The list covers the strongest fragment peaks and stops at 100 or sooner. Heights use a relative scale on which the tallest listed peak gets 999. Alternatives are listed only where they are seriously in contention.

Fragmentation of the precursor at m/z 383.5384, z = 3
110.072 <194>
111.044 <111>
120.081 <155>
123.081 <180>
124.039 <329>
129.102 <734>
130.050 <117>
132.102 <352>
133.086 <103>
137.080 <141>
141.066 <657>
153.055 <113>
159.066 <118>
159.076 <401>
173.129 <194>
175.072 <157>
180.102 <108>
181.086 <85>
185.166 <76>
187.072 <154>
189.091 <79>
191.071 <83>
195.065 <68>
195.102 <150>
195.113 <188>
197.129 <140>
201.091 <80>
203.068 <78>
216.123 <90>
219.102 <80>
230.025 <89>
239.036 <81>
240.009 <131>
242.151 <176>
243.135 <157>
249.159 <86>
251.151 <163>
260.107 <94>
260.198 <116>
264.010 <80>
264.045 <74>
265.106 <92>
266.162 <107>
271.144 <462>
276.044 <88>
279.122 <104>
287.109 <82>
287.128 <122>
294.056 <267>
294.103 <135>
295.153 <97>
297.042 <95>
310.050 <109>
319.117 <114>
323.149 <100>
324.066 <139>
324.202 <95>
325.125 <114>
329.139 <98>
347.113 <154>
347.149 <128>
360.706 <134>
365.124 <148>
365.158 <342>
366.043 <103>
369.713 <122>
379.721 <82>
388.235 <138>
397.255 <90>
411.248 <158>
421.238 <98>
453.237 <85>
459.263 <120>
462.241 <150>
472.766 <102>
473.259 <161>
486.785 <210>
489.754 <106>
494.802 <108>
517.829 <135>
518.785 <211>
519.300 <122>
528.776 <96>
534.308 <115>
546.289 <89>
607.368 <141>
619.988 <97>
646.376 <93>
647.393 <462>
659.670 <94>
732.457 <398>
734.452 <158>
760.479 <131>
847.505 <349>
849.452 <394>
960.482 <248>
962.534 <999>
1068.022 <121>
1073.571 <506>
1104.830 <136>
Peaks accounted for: 132.102 y1 +L, 519.300 y4 +KMQ, 647.393 y5 +K, 324.202 y5^2+, 760.479 y6 +L, 847.505 y7 +S, 962.534 y8 +D, 546.289 y9^2+ +E, 187.072 b2 +GE, 242.151 y2-H2O, 243.135 y2-NH3, 472.766 y8-H2O^2+, 473.259 y8-NH3^2+, 1073.571 y9-H2O, 159.076 a2
Sequence: GEDSLKKMQL (secure, 99%)
PTMs: none
Chemical formula: C48H85N13O17S
Error: +2.3 ppm
Matched intensity: 25%
Source protein: KH domain-containing RNA-binding protein QKI (QKI, Q96PU8)
Location: 185-194
Stretches of unproven order: K7-Q9

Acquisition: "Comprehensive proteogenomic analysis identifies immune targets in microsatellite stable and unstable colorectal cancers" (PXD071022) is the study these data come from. Source species: Homo sapiens. Data were acquired on peptides that had not been treated with a protease. Data were collected on Orbitrap Ascend.